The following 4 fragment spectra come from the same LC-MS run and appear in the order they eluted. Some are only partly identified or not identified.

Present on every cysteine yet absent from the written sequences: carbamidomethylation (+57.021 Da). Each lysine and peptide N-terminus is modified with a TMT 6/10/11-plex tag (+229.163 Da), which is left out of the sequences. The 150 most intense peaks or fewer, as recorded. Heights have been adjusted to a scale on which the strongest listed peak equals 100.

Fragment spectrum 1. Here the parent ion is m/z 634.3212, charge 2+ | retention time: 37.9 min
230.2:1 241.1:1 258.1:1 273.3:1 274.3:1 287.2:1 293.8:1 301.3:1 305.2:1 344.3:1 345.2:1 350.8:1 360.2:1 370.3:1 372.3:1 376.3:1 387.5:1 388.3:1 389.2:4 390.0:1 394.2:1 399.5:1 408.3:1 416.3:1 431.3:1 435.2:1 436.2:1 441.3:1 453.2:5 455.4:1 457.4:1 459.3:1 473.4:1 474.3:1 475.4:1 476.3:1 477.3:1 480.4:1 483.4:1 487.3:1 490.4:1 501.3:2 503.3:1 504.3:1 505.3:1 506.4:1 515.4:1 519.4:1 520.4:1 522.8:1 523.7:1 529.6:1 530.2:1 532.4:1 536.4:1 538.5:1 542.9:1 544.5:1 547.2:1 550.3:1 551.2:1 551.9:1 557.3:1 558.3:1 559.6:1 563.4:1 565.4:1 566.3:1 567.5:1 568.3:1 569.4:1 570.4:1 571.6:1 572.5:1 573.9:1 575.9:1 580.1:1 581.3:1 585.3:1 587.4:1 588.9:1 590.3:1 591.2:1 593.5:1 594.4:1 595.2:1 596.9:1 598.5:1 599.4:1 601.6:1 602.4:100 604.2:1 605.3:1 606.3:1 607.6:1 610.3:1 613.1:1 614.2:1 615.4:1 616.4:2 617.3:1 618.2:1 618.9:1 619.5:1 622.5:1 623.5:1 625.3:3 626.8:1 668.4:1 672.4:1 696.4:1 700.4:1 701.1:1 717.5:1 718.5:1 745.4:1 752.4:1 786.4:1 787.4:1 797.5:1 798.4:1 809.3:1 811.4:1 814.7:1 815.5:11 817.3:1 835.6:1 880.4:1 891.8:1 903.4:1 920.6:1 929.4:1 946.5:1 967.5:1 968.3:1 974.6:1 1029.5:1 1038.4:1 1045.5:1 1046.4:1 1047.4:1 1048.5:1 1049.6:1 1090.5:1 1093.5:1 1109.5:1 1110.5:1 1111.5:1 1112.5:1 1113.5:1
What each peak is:
815.5,b6+
453.2,y3+
625.3,precursor-H2O++
Suggested sequence: ASALQDMM(ox)R (0.75) or ASALQDM(ox)MR (0.15)
Too few site-determining ions to place the modification firmly.
Source protein: Exportin-T (XPOT, O43592) | Taxon: Homo sapiens

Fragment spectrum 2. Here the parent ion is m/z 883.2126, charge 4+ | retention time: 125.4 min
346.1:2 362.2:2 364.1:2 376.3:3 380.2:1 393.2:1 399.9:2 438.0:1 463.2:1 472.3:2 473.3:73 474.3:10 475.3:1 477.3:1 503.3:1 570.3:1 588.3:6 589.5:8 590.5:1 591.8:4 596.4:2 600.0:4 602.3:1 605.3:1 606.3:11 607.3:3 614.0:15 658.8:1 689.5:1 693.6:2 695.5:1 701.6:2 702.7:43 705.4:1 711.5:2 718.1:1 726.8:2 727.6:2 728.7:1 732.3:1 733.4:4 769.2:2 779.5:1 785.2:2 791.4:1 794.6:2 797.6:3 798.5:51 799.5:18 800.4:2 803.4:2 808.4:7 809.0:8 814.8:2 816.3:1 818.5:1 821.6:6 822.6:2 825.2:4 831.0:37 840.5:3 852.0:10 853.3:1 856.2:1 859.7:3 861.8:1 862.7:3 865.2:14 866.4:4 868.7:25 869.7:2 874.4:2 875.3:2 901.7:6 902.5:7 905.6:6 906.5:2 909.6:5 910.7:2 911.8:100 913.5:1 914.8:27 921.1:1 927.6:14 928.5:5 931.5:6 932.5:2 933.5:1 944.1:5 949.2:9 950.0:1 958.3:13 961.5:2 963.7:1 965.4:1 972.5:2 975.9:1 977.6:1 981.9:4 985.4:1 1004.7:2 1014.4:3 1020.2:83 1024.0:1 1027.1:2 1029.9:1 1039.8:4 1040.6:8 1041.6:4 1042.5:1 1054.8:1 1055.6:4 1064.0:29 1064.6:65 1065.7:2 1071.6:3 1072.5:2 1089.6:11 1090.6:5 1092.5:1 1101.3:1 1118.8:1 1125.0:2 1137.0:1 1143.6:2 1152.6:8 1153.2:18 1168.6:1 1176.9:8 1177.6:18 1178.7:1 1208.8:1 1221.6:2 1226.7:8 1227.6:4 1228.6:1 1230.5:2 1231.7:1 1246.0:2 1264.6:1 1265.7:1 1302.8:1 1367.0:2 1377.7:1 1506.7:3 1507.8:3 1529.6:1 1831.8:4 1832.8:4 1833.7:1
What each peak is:
911.8,b23+++
1020.2,b26+++
473.3,y2+
798.5,y5+
702.7,y10++
831.0,b21+++
1064.0,b18++
914.8,b15++
868.7,b22+++
799.5,y5+ isotope
614.0,b10++
927.6,y6+
865.2,b14++
958.3,y15++ or b16++
1089.6,b9+
474.3,y2+ isotope
852.0,y13++
949.2,b16-H2O++ or y15-H2O++
1226.7,b10+
1040.6,y7+
1152.6,y18++
589.5,y8++
901.7,y14++
588.3,y3+
1090.6,b9+ isotope
909.6,y6-H2O+
928.5,y6+ isotope
1041.6,y7+ isotope
1227.6,b10+ isotope
1039.8,y16++
1071.6,b9-H2O+
376.3,y1+
874.4,b7+
910.7,y6-H2O+ isotope
1072.5,b9-H2O+ isotope
875.3,b7+ isotope
Suggested sequence: TLNSSAASQHPEYLVSPDPEHLEPIDPK (0.99)
Bonds covered: 14 of 27 | Source protein: Nocturnin (NOCT, Q9UK39) | Taxon: Homo sapiens

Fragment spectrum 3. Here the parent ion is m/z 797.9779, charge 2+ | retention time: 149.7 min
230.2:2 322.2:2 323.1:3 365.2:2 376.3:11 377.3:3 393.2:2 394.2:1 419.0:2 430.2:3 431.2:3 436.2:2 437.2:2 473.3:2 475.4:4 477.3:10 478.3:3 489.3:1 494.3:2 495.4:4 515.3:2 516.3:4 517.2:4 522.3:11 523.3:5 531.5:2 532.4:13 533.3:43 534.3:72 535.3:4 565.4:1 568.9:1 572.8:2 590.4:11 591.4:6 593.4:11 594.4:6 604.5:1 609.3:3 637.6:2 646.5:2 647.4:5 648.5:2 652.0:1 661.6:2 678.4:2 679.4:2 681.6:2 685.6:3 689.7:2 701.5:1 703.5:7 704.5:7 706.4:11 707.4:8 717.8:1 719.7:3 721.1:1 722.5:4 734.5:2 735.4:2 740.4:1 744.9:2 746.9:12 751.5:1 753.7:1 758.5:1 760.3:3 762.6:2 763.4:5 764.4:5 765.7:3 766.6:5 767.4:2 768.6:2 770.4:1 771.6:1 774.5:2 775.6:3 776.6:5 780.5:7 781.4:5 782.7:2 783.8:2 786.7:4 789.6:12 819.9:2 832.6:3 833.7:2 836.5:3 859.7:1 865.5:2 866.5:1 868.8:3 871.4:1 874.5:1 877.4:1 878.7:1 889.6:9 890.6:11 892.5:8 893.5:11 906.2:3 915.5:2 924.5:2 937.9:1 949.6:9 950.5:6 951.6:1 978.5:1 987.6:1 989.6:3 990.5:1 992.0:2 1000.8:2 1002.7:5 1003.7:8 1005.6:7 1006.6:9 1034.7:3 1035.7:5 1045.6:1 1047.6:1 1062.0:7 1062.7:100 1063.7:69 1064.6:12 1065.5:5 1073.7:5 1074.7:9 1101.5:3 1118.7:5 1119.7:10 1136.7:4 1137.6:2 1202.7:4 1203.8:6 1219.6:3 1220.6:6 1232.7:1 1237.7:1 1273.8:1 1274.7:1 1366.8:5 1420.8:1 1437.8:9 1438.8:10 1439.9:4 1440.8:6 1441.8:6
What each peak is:
706.4,b4+
522.3,b2+
590.4,y3+
376.3,y1+
593.4,b3+
477.3,y2+
889.6,y6+
892.5,b6+
703.5,y4+
1005.6,b7+
1002.7,y7+
523.3,b2+ isotope
763.4,b5+
1073.7,y8+
1118.7,b8+
1202.7,y9+
478.3,y2+ isotope
1219.6,b9+
377.3,y1+ isotope
832.6,y5+
393.2,b1+
735.4,a5+
494.3,a2+
Suggested sequence: YEALGEIITK (0.90)
Bonds covered: 9 of 9 | Source protein: Cotranscriptional regulator ARB2A (ARB2A, Q8WUF8) | Taxon: Homo sapiens

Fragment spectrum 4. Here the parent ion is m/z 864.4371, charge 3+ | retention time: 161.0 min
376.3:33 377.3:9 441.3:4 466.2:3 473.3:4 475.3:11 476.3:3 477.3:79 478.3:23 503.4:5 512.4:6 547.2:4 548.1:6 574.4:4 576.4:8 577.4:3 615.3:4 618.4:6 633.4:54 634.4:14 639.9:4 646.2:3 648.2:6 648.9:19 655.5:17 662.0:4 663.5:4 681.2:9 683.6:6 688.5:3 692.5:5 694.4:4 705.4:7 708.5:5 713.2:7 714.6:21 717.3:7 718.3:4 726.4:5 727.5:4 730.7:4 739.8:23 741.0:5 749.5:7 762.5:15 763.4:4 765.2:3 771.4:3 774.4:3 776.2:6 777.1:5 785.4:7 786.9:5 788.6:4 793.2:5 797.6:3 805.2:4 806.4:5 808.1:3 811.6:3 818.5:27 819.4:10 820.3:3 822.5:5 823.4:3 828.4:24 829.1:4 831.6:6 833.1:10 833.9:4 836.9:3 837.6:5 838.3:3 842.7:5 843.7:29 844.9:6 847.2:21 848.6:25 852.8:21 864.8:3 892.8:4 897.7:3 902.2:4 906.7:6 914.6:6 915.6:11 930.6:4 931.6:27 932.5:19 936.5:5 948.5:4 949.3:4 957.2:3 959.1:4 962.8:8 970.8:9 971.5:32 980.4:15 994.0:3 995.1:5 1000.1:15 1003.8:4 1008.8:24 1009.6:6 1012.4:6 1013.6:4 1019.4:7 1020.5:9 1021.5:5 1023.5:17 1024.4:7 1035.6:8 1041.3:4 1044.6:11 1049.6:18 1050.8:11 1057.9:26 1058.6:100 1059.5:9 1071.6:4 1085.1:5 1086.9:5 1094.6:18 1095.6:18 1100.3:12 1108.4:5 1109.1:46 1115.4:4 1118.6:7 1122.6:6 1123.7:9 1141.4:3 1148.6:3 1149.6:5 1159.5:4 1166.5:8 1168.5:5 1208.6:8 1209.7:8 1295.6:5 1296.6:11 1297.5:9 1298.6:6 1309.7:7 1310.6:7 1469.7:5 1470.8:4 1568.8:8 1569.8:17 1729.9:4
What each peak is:
477.3,y2+
633.4,y4+
376.3,y1+
818.5,b5+
931.6,b6+
1057.9,b16++
1008.8,b15++
478.3,y2+ isotope
932.5,b6+ isotope
1094.6,b7+
1023.5,y7+
655.5,b9++
762.5,y5+
980.4,b14++
634.4,y4+ isotope
915.6,b13++
819.4,b5+ isotope
377.3,y1+ isotope
576.4,y3+
1568.8,b11+
1208.6,b8+
1209.7,b8+ isotope
1309.7,b9+
1310.6,b9+ isotope
1024.4,y7+ isotope
705.4,b4+
1122.6,y8+
1469.7,b10+
763.4,y5+ isotope
1470.8,b10+ isotope
577.4,y3+ isotope
Suggested sequence: DCLSILYNTCVCTEGVTK (0.99)
Bonds covered: 13 of 17 | Source protein: Short transient receptor potential channel 4-associated protein (TRPC4AP, Q8TEL6) | Taxon: Homo sapiens

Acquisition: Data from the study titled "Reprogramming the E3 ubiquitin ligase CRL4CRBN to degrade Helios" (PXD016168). Biological source: Homo sapiens. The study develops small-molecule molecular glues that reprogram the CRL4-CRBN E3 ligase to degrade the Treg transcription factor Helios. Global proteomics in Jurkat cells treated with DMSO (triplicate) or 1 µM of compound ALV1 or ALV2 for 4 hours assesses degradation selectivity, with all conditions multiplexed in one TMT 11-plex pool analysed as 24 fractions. Sample details: run type: fraction series; strain: Jurkat; material: cells; health: T-cell acute lymphoblastic leukemia cell line; time: 4 hours; tmt channels: vehicle (DMSO) x3, ALV1 1 µM, ALV2 1 µM; fraction: 7. Proteolysis: trypsin. Fragmentation was carried out by CID, with Orbitrap Fusion Lumos as the instrument. Low-resolution MS/MS; allow 0.5 m/z on fragment masses.